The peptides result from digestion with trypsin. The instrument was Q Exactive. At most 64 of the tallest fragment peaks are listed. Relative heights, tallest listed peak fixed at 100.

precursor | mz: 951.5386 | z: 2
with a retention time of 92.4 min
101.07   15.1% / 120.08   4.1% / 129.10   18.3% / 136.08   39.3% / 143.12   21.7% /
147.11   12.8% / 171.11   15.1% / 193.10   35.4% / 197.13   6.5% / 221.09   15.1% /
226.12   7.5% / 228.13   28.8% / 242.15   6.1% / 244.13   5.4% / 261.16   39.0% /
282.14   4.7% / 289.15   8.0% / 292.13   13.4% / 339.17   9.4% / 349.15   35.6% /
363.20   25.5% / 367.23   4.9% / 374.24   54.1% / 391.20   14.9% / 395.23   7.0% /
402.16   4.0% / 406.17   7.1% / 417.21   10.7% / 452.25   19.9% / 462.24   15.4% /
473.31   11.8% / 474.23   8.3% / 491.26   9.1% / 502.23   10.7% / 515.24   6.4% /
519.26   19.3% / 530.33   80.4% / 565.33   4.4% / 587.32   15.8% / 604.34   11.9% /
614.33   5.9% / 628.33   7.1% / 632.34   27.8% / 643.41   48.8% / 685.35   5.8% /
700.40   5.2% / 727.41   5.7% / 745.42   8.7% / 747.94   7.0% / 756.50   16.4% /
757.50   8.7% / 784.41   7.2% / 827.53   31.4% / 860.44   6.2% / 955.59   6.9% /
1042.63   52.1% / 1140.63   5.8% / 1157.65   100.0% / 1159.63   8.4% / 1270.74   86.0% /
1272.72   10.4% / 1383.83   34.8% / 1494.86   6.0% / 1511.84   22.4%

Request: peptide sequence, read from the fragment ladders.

Since the precursor at m/z 951.5386 has charge 2+, its neutral mass is 1901.063 Da.

Stepping through the y ions from the C-terminus, beginning from water plus a proton (19.018):
y1 147.11: +128.09 = K
y2 261.16: +114.05 = N
y3 374.24: +113.08 = L/I
y4 473.31: +99.07 = V
y5 530.33: +57.02 = G
y6 643.41: +113.08 = L/I
y7 756.50: +113.09 = L/I
y8 827.53: +71.03 = A
y9 955.59: +128.06 = Q
y10 1042.63: +87.04 = S
y11 1157.65: +115.02 = D
y12 1270.74: +113.09 = L/I
y13 1383.83: +113.09 = L/I
Going from the last y ion to the whole peptide (MH+): 518.24 = unidentified residues

The b series is read from the N-terminus and starts from a proton (1.007):
b2 171.11: +170.10 = a gap that fits A + V, or G + L/I (order open)
b3 228.13: +57.02 = G
b4 391.20: +163.07 = Y
b5 519.26: +128.06 = Q
b6 632.34: +113.08 = L/I
b7 745.42: +113.08 = L/I

So far the sequence reads {170.10}GYQLLDSQALLGVLNK, with masses in place of the unread parts. I and L are not distinguished.

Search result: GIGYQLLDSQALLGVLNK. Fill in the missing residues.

GI accounts for the 170.10 gap (calc. 170.106).
The peptide's calculated mass is 1901.062 Da.

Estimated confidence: 0.99
Assignments: 147.11 [y1], 261.16 [y2], 374.24 [y3], 473.31 [y4], 530.33 [y5], 643.41 [y6], 756.50 [y7], 827.53 [y8], 955.59 [y9], 1042.63 [y10], 1157.65 [y11], 1270.74 [y12], 1383.83 [y13], 171.11 [b2], 228.13 [b3], 391.20 [b4], 519.26 [b5], 632.34 [b6], 745.42 [b7], 129.10 [y1-H2O], 244.13 [y2-NH3], 1140.63 [y11-NH3], 1494.86 [y14-NH3], 502.23 [b5-NH3], 614.33 [b6-H2O], 727.41 [b7-H2O], 143.12 [a2], 363.20 [a4], 491.26 [a5], 604.34 [a6], 193.10 [internal-GY-CO], 221.09 [internal-GY], 242.15 [internal-QL], 292.13 [internal-YQ], 349.15 [internal-GYQ], 402.16 [internal-DSQA], 462.24 [internal-IGYQ], 101.07 [immonium Q], 136.08 [immonium Y]